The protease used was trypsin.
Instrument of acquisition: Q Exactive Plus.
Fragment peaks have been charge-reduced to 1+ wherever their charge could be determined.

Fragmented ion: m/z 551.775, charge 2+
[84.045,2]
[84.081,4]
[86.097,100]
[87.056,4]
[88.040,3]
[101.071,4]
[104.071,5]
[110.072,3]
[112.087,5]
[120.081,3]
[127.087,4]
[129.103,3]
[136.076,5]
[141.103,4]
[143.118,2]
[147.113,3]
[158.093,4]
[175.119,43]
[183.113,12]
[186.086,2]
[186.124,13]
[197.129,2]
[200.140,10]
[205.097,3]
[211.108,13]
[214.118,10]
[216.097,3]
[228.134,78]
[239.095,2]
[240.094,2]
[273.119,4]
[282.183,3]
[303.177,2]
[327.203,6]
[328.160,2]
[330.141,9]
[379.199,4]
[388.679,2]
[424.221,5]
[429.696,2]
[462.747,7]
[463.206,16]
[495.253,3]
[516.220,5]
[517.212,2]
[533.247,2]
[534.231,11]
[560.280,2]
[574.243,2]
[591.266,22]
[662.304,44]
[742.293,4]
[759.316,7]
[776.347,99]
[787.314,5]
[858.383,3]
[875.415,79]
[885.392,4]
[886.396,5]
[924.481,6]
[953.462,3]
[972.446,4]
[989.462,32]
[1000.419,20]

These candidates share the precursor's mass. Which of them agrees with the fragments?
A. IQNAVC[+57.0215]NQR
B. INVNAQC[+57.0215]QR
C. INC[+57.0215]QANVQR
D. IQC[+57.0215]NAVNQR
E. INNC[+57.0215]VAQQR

INVNAQC[+57.0215]QR (B).

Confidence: near certain
Assignments:
84.045 imm Q-NH3
86.097 imm L/I
87.056 imm N
101.071 imm Q
112.087 imm R-NH3
158.093 y1-NH3
175.119 y1
186.086 int. NA
186.124 int. NV-CO
200.140 a2
211.108 b2-NH3
214.118 int. NV
228.134 b2
303.177 y2
327.203 b3
328.160 int. NVN
388.679 y6^2
424.221 b4-NH3
429.696 y7-NH3^2
463.206 y3
495.253 b5-NH3
574.243 y4-NH3
591.266 y4
662.304 y5
759.316 y6-NH3
776.347 y6
858.383 y7-NH3
875.415 y7
989.462 y8